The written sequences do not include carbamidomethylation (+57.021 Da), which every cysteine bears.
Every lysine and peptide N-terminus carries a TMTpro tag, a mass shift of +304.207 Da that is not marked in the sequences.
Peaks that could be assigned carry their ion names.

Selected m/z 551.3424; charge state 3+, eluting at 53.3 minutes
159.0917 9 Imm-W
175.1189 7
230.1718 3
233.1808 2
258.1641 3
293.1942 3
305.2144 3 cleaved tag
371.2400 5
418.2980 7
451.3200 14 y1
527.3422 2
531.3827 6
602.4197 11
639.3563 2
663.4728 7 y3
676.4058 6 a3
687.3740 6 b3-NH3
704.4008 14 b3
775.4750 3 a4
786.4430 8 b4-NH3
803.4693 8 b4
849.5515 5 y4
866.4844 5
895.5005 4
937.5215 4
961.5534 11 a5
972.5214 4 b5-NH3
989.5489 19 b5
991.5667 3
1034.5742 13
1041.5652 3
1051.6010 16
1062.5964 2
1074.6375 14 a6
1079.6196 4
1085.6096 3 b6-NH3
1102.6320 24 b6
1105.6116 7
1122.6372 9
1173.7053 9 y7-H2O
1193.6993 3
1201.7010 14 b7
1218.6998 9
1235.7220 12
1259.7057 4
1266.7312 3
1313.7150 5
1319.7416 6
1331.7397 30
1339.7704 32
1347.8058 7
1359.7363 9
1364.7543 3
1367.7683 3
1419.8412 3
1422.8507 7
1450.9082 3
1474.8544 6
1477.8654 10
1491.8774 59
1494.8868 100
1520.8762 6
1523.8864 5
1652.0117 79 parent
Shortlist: {"RNEVWLVK": "confident, 99%"}
Modified residues: only the fixed ones
Theoretical neutral mass: 1651.0067 Da
Mass error: -0.8 ppm
Matched intensity: 37%
Backbone bonds with an ion: 5 of 7
Protein: Heme-binding protein 1 (Hebp1, A0A9K3Y6Z3)
Position in protein: 182-189
Organism: Rattus norvegicus
Observed mass: 1651.005 Da
Residues the ladder does not order: R1-E3

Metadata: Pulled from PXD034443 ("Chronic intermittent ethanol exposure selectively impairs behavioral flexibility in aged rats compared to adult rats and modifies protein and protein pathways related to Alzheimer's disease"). The sample material stems from Rattus norvegicus. Conditions of this sample: material: hippocampus; time: aged (70 weeks old at start); tmt mix: ethanol gavage and water gavage rats; fraction: 12. The peptides come from proteins digested with trypsin. For these measurements the instrument was Q Exactive HF.